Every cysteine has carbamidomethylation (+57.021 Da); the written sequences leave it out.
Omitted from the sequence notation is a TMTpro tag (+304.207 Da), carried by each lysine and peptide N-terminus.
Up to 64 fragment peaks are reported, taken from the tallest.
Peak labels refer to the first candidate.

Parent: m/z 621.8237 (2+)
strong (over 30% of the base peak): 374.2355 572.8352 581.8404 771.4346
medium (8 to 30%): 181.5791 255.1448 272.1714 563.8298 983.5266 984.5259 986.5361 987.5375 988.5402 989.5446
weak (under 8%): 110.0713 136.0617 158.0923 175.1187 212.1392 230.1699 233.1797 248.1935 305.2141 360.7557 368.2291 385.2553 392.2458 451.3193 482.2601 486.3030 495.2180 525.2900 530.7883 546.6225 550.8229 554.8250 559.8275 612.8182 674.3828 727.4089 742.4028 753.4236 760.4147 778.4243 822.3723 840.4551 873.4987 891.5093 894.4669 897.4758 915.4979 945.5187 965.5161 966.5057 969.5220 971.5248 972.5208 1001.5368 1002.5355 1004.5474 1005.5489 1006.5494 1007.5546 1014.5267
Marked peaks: parent-H3PO4 2+ at 572.8352; y7 at 771.4346; y2-NH3 at 255.1448; y2 at 272.1714; y1 at 175.1187; cleaved tag at 305.2141; b5-H3PO4 at 760.4147; b6-H3PO4 at 873.4987; y3 at 385.2553; parent-H2O 2+ at 612.8182; y7-H2O at 753.4236; y4 at 486.3030; y1-NH3 at 158.0923; y3-NH3 at 368.2291; y6 at 674.3828
Ranking:
1. S(+79.97)PTSTLPR | near certain, 99%
Mods: phosphorylation on S1
Chemical formula: C44[13C]7H89N12[15N]2O19P
Mass error: -1.1 ppm
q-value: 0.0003
From protein: Protein phosphatase Slingshot homolog 1 (Ssh1, Q76I79)
Residues: 889-896
Stretches of unproven order: T3-S4

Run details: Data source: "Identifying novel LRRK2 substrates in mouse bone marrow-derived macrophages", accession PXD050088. The sample was prepared from Mus musculus. The sample: material: bone marrow-derived macrophages. Proteolytic enzyme: trypsin. Fragmentation: HCD; instrument: Orbitrap Eclipse.